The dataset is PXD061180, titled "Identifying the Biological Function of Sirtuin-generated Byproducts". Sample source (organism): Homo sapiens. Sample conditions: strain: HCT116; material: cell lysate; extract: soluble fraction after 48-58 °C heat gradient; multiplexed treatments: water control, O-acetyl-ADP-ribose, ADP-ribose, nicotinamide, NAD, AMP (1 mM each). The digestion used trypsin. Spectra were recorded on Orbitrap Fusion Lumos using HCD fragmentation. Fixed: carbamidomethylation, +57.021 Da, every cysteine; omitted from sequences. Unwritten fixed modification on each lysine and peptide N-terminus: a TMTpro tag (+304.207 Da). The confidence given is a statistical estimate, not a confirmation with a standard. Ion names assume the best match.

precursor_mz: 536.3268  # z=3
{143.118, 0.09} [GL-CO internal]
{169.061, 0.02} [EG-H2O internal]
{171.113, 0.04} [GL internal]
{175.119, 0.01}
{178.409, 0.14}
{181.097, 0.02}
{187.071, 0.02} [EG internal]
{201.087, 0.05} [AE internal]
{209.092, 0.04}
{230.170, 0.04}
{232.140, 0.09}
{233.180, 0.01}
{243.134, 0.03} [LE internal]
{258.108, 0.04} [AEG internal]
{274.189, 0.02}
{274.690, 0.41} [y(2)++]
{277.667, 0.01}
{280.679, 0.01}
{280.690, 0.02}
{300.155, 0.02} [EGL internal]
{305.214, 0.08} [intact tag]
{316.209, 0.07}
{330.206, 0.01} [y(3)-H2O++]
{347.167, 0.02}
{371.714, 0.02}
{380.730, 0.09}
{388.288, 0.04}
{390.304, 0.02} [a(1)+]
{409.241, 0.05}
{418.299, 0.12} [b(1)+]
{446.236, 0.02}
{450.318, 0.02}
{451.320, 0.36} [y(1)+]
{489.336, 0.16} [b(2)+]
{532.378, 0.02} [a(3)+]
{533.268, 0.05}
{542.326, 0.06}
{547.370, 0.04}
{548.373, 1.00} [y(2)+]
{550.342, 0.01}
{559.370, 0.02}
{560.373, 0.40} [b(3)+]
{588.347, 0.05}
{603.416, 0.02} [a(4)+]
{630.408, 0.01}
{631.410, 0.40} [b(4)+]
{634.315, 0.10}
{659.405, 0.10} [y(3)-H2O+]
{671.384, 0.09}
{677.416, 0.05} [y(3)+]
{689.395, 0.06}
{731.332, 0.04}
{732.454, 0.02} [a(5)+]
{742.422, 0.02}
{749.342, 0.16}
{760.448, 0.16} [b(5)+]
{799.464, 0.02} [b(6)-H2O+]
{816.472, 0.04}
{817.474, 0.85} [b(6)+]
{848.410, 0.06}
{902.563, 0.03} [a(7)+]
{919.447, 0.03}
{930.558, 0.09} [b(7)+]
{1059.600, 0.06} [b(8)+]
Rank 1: LAAAEGLEPK (99%)
Modifications: only the fixed ones; Elemental formula: C60[13C]14H125N13[15N]4O21; Monoisotopic mass: 1605.9587 Da; Precursor error: -0.1 ppm; Matched intensity: 75%; Cleavages seen: 9 of 9; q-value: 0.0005; Order not fixed by the main ion series: none